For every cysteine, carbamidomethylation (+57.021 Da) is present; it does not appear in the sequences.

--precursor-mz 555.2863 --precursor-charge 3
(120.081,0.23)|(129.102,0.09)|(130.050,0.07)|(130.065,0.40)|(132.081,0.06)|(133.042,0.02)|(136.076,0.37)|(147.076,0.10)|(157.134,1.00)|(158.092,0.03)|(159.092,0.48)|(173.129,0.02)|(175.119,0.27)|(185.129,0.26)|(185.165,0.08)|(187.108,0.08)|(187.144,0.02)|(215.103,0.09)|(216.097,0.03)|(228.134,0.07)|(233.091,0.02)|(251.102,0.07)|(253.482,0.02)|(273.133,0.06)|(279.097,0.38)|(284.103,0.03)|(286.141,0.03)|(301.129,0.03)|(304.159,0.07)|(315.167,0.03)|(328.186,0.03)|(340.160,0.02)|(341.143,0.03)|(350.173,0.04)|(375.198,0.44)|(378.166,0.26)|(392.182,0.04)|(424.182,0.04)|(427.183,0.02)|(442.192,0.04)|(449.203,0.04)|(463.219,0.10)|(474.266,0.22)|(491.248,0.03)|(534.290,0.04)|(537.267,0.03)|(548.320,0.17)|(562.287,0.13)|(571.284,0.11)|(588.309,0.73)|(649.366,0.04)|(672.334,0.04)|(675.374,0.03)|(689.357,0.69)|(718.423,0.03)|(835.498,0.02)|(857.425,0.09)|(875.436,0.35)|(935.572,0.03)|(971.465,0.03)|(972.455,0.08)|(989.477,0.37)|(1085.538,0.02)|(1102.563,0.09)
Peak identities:
mz,ion
175.119,y1
304.159,y2
375.198,y3
474.266,y4
588.309,y5
689.357,y6
875.436,y7
989.477,y8
1102.563,y9
185.129,b2
463.219,b4
562.287,b5
675.374,b6
158.092,y1-NH3
571.284,y5-NH3
672.334,y6-NH3
857.425,y7-H2O
971.465,y8-H2O
972.455,y8-NH3
1085.538,y9-NH3
157.134,a2
534.290,a5
187.108,internal DV-CO
215.103,internal DV
216.097,internal TN
228.134,internal IN
251.102,internal YD-CO
273.133,internal NW-CO
279.097,internal YD
301.129,internal NW
315.167,internal TNV
328.186,internal DVI
378.166,internal YDV
392.182,internal IYD
491.248,internal IYDV
136.076,imm Y
159.092,imm W
Rank 1: AIYDVINWTNVAER
P(correct): 99%
Molecular formula: C75H114N20O23
Matched intensity: 81%
Backbone bonds with an ion: 11 of 13
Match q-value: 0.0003
From protein: Superoxide dismutase (NEMVEDRAFT_v1g236349, A7RHP7)
Residues whose order the peaks leave open: A1-I2, Y3-D4

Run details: Organism(s): Nematostella vectensis. Cleaved with trypsin. The instrument in this experiment was Q Exactive. Multiply charged fragments may be listed at their singly charged m/z, since the data were charge-deconvoluted.